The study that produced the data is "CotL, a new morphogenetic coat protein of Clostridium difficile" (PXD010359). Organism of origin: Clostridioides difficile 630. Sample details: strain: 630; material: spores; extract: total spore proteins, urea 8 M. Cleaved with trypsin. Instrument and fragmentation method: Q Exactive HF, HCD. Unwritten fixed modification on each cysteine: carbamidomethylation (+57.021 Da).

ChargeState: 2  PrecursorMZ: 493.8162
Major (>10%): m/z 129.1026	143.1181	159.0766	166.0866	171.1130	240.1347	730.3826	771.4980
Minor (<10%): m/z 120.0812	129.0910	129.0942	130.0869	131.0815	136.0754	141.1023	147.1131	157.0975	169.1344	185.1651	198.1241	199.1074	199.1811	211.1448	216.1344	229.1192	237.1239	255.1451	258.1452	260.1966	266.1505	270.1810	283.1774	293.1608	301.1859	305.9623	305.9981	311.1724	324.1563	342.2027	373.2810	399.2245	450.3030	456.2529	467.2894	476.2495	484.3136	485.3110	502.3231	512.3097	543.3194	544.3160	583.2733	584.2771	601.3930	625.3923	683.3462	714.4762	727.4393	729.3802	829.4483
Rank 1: SKGIVELLK
Probability correct: 0.99
Not ruled out: none found
Error: +0.7 ppm; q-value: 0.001; Taxon: Clostridioides difficile; Stretches of unproven order: none
Assignments: 147.1131 -> y1; 260.1966 -> y2; 373.2810 -> y3; 502.3231 -> y4; 601.3930 -> y5; 714.4762 -> y6; 771.4980 -> y7; 450.3030 -> y8++; 216.1344 -> b2; 485.3110 -> b5; 727.4393 -> b7; 129.1026 -> y1-H2O; 130.0869 -> y1-NH3; 484.3136 -> y4-H2O; 198.1241 -> b2-H2O; 199.1074 -> b2-NH3; 255.1451 -> b3-H2O; 270.1810 -> internal GIV; 342.2027 -> internal IVE; 399.2245 -> internal GIVE